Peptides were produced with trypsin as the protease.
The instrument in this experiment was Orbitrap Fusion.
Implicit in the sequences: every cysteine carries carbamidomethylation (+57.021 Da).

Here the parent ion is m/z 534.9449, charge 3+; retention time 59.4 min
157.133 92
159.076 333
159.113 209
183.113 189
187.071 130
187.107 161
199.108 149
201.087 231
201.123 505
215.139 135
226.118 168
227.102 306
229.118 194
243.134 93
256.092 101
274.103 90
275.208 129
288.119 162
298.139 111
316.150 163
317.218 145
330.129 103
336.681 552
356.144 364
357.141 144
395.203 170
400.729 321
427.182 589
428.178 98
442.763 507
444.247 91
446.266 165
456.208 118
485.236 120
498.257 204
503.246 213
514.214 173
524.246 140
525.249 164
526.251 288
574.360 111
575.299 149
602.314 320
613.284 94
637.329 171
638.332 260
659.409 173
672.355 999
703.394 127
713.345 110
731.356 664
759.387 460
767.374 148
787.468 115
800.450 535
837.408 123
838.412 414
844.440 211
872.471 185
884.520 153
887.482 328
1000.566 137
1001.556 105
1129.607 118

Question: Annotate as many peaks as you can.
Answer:
  317.22 y3 +AVK
  159.11 y3++
  575.30 y5 +EE
  672.36 y6 +P
  336.68 y6++
  759.39 y7 +S
  872.47 y8 +L
  503.25 b5
  602.31 b6 +V
  731.36 b7 +E
  844.44 b8 +L
  485.24 b5-H2O
  713.35 b7-H2O
  256.09 internal GES-H2O
  274.10 internal GES
  288.12 internal TGE
  298.14 internal ESV-H2O
  316.15 internal ESV
  330.13 internal EEA
  356.14 internal PEE
  427.18 internal PEEA
  526.25 internal PEEAV

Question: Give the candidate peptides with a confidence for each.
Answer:
1. KTGESVELSPEEAVK (strong)

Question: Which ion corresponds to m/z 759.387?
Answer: That peak, m/z 759.387, is y7: the last 7 residues (SPEEAVK), charge 1+.

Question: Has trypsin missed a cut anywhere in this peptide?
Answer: Yes; the enzyme missed 1, after K1.

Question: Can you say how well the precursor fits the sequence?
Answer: We calculate m/z 534.9456, so the error is -1.2 ppm.